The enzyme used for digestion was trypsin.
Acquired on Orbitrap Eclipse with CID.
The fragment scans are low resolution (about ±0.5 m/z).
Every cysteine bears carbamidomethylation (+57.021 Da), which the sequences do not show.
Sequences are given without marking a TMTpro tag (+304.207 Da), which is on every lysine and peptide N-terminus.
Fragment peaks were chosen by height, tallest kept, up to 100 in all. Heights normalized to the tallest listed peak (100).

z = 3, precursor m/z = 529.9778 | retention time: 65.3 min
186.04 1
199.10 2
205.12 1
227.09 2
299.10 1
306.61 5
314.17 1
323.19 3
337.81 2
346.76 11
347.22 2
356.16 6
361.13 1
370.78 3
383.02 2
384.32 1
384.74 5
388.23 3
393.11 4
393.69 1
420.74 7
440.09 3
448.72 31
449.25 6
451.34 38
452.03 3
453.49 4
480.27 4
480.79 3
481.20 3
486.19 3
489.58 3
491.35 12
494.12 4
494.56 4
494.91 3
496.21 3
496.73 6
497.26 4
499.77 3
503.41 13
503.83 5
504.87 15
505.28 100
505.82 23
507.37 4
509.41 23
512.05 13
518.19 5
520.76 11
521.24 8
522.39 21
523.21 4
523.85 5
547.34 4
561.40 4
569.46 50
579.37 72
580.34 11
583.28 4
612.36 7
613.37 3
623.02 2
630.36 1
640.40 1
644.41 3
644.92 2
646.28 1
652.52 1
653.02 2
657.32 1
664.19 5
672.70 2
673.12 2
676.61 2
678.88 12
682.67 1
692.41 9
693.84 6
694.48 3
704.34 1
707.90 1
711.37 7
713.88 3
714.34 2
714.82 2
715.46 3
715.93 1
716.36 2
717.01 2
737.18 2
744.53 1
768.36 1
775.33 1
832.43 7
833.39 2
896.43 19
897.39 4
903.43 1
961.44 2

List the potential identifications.
FMQGQIGAK, high

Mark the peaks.
346.76: y4++, 384.74: b4++, 448.72: b5++, 451.34: y1, 503.41: y7++, 505.28: b6++, 522.39: y2, 523.21: y2 isotope, 561.40: y3-H2O, 569.46: b8++, 579.37: y3, 580.34: y3 isotope, 583.28: b2, 692.41: y4, 711.37: b3, 896.43: b5, 897.39: b5 isotope

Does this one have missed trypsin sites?
None.

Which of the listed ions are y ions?
y1, y2, y3, y4 and y7.

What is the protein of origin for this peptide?
Sugar ABC transporter sugar-binding protein (KY5_6173, A0A291QHK6), residues 444 to 452.

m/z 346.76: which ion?
At m/z 346.76 the ion is y4++, which denotes the last 4 residues (IGAK), charge 2+.